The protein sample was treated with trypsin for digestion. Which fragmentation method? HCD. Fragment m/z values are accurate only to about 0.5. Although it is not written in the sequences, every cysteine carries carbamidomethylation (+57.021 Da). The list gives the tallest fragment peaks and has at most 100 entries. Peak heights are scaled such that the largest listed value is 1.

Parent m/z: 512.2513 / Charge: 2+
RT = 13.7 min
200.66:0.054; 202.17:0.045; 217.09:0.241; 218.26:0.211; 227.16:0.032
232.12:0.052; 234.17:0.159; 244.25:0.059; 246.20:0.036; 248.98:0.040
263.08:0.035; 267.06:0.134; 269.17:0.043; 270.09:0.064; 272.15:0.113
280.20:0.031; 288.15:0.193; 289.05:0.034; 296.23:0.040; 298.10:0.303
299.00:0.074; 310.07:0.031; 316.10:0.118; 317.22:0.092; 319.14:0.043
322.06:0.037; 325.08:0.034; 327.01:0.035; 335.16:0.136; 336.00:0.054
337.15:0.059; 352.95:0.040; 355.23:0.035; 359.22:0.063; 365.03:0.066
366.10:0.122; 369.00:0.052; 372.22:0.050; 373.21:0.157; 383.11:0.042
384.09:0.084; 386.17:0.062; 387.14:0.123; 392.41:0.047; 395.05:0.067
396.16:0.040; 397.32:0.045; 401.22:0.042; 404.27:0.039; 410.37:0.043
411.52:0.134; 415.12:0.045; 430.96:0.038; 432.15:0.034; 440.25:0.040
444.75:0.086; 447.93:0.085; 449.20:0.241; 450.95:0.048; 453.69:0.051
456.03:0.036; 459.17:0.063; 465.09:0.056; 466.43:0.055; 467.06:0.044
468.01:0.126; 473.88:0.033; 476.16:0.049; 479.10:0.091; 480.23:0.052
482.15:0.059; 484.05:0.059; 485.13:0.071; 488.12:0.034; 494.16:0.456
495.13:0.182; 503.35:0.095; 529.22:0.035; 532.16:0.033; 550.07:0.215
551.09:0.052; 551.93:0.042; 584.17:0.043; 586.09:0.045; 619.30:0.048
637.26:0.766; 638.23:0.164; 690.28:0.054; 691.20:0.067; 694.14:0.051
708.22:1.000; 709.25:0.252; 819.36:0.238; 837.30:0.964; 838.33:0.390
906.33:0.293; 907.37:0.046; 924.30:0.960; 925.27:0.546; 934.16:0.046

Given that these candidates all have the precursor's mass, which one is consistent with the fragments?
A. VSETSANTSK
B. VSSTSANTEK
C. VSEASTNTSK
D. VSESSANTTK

Choose C, VSEASTNTSK. b and y ions with a match: 7 for A, 3 for B, 12 for C and 4 for D.

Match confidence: very high
Fragment assignments: 217.09 = y_2-17 | 234.17 = y_2 | 288.15 = a_3 | 298.10 = b_3-18 | 316.10 = b_3 | 335.16 = y_3 | 359.22 = a_4 | 387.14 = b_4 | 449.20 = y_4 | 503.35 = p-18^2 | 550.07 = y_5 | 551.09 = y_5 iso1 | 619.30 = y_6-18 | 637.26 = y_6 | 638.23 = y_6 iso1 | 690.28 = y_7-18 | 708.22 = y_7 | 709.25 = y_7 iso1 | 819.36 = y_8-18 | 837.30 = y_8 | 838.33 = y_8 iso1 | 906.33 = y_9-18 | 924.30 = y_9 | 925.27 = y_9 iso1